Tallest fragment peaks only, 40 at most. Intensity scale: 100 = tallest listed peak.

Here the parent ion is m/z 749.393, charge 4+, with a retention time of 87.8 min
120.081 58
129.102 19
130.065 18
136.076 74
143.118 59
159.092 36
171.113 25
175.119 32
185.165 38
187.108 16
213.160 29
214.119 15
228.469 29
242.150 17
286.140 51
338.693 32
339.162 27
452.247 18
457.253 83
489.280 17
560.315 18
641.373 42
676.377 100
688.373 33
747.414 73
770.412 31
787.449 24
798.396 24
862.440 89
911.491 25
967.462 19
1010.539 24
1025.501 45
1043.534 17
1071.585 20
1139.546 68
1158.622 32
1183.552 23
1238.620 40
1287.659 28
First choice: YIHPQQEAFSIQLISPVSWEAIPNAR
Confidence: 60%
Other possibilities: another sequence or form (40%)
Observed mass: 2993.543 Da
Matched peaks: 457.253 -> y(4); 136.076 -> Y immonium; 120.081 -> F immonium; 641.373 -> y(6); 159.092 -> W immonium; 175.119 -> y(1); 770.412 -> y(7); 1183.552 -> b(10)-H2O; 967.462 -> b(8); 1043.534 -> y(9)
Further peaks fit a co-eluting peptide: GIDVQGVELVVNYDAPQYLR/3 at m/z 750.06, with 171.113 -> b(2); 286.140 -> b(3); 676.377 -> y(5); 747.414 -> y(6); 798.396 -> b(8); 862.440 -> y(7); 1025.501 -> y(8); 1139.546 -> y(9); 1238.620 -> y(10)

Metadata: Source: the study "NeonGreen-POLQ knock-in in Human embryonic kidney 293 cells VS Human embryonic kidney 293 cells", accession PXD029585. Material from Homo sapiens was analysed. The sample: strain: HEK-293T; material: nuclear extract; extract: mNeonGreen-Trap immunoprecipitation. Proteolysis was carried out with trypsin. Fragment spectra were generated by HCD and measured on Orbitrap Exploris 480.